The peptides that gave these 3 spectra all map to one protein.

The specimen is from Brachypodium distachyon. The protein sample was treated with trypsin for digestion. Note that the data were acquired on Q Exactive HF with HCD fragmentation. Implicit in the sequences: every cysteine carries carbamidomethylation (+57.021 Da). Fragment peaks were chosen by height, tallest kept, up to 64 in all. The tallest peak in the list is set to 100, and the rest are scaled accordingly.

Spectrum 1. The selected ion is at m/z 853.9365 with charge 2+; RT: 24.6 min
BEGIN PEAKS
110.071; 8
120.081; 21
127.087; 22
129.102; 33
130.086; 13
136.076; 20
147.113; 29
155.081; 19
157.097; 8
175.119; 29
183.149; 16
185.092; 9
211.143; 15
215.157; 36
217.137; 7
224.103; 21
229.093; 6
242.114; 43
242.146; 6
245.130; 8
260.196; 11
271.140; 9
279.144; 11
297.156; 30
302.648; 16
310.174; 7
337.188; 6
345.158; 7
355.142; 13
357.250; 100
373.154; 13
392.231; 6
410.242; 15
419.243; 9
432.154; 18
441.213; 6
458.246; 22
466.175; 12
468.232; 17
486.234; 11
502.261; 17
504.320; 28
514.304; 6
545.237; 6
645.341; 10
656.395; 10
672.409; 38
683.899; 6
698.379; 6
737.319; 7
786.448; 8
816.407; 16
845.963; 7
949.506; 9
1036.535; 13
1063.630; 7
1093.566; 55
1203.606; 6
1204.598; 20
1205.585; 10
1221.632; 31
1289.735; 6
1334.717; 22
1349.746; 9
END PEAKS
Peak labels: y1 +K = 147.113, y2 +L = 260.196, y3 +P = 357.250, y4 +F = 504.320, y6 +PA = 672.409, y7 +N = 786.448, y8 +Y = 949.506, y9 +S = 1036.535, y10 +G = 1093.566, y11 +Q = 1221.632, y12 +L = 1334.717, b2 +GP = 155.081, b3 +S = 242.114, b4 +M = 373.154, b5 +L = 486.234, y1-H2O = 129.102, y1-NH3 = 130.086, y11-H2O = 1203.606, y11-NH3 = 1204.598, y15-H2O^2 = 816.407, b3-H2O = 224.103, b4-H2O = 355.142, b5-H2O = 468.232, a2 = 127.087, a4 = 345.158, internal-PS-CO = 157.097, internal-PL-CO = 183.149, internal-PS = 185.092, internal-PL = 211.143, internal-ML-CO = 217.137, internal-ML = 245.130, Imm-F = 120.081, Imm-Y = 136.076
ID: GPSMLQGSYNPAFPLK
Estimated confidence: 99%

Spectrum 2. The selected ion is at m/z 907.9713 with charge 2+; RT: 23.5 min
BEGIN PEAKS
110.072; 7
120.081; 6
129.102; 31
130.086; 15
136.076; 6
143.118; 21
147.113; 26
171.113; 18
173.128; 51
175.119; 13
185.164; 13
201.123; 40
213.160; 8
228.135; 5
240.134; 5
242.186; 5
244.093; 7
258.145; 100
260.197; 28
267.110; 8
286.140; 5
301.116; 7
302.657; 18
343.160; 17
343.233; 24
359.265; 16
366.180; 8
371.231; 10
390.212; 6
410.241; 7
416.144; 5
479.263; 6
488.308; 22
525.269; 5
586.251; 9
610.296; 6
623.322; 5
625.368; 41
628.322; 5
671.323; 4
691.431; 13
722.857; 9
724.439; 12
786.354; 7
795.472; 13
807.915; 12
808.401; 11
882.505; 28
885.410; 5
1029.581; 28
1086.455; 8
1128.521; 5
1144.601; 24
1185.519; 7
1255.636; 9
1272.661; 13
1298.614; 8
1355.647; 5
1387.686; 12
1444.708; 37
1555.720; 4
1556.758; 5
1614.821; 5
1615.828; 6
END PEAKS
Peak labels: y1 +K = 147.113, y2 +L = 260.197, y3 +V = 359.265, y4 +E = 488.308, y5 +H = 625.368, y6 +V = 724.439, y7 +A = 795.472, y8 +S = 882.505, y9 +F = 1029.581, y10 +D = 1144.601, y11 +Q = 1272.661, y12 +D = 1387.686, y13 +G = 1444.708, y13^2 = 722.857, y15 +GL = 1614.821, y15^2 = 807.915, b2 +SL = 201.123, b3 +G = 258.145, b4 +L = 371.231, y1-H2O = 129.102, y1-NH3 = 130.086, y2-H2O = 242.186, y11-NH3 = 1255.636, y11-NH3^2 = 628.322, b3-H2O = 240.134, b5-H2O = 410.241, b6-H2O = 525.269, a2 = 173.128, a4 = 343.233, internal-LG-CO = 143.118, internal-LG = 171.113, internal-VL-CO = 185.164, internal-VL = 213.160, internal-GLG = 228.135, internal-DQ = 244.093, internal-HE = 267.110, internal-LGD = 286.140, internal-GDQ = 301.116, internal-GLGD = 343.160, internal-VHE = 366.180, internal-GDQD = 416.144, internal-HEVL = 479.263, Imm-H = 110.072, Imm-F = 120.081, y15+i = 1615.828
ID: SLGLGDQDFSAVHEVLK
Estimated confidence: 99%

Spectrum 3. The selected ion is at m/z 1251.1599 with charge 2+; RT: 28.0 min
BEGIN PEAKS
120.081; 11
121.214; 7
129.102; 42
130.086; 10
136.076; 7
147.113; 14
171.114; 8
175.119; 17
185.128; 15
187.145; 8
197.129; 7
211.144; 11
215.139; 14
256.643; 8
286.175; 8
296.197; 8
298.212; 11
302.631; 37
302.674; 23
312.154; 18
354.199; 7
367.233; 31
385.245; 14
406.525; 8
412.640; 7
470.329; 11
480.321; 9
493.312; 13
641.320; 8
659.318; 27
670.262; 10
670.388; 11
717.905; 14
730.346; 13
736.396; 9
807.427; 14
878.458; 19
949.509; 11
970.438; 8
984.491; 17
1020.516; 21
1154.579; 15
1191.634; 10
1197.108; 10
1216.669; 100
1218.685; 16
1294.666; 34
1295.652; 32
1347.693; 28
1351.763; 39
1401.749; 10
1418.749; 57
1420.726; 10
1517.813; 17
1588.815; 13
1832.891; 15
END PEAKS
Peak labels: y1 +K = 147.113, y4 +AFK = 493.312, y6 +NE = 736.396, y7 +A = 807.427, y9 +AA = 949.509, y12 +PVA = 1216.669, y13 +M = 1347.693, y14 +A = 1418.749, y15 +V = 1517.813, b2 +LA = 185.128, b3 +L = 298.212, b4 +S = 385.245, b10 = 984.491, y1-H2O = 129.102, y1-NH3 = 130.086, b4-H2O = 367.233, b5-H2O = 480.321, internal-LG = 171.114, internal-PV = 197.129, Imm-F = 120.081
ID: LALSLGDENAVAMPVAAAANEAFKK
Estimated confidence: 99%

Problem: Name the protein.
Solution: 6-phosphogluconate dehydrogenase NADP-binding domain-containing protein (LOC100821332, I1IAM3).

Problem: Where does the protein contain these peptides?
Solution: GPSMLQGSYNPAFPLK (219-234), LALSLGDENAVAMPVAAAANEAFKK (242-266), SLGLGDQDFSAVHEVLK (269-285).

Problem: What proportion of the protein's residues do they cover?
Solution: Covered residues: 58/293 (20%).